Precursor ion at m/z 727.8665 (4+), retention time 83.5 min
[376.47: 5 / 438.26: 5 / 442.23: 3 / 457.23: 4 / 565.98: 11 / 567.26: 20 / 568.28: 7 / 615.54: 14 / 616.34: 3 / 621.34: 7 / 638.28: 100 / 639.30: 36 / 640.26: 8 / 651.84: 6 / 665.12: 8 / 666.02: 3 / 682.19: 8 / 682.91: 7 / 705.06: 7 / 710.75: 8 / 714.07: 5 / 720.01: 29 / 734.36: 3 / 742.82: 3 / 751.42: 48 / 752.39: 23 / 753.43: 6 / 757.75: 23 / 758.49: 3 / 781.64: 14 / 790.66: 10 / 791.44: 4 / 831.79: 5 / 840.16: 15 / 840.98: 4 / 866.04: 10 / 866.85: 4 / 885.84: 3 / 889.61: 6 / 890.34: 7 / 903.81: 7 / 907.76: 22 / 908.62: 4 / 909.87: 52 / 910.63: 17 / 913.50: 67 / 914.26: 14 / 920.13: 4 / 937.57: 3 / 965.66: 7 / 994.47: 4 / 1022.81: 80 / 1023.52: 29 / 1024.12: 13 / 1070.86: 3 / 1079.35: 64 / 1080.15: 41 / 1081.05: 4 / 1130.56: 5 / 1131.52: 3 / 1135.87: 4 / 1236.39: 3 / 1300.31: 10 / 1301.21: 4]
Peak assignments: {"438.26": "y3", "567.26": "y4", "638.28": "y5", "751.42": "y6", "790.66": "y13++", "840.16": "y14++", "866.04": "y22+++", "913.50": "y24+++", "1130.56": "b11", "565.98": "b11++", "615.54": "b12++", "665.12": "b13++", "965.66": "b18++", "1022.81": "b19++", "1079.35": "b20++", "720.01": "b20+++", "757.75": "b21+++", "781.64": "b22+++", "1236.39": "b23++", "1300.31": "b24++", "909.87": "b25+++", "621.34": "y5-NH3", "734.36": "y6-NH3", "568.28": "y4 isotope", "639.30": "y5 isotope", "752.39": "y6 isotope", "1131.52": "b11 isotope"}
Interpretation: AVAATDC(+57.02)IAKEVVDPTKC(+57.02)N(+0.98)LLAEKQY 50%
Neutral mass: 2907.437 Da

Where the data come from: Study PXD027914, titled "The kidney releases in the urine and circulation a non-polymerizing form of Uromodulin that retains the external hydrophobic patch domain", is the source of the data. organism=Homo sapiens. Experimental condition: method: Orbitrap Fusion Lumos, chymotrypsin digest, CID. Digestion: chymotrypsin. Tandem mass spectra were obtained by CID. The fragment scans are low resolution (about ±0.5 m/z).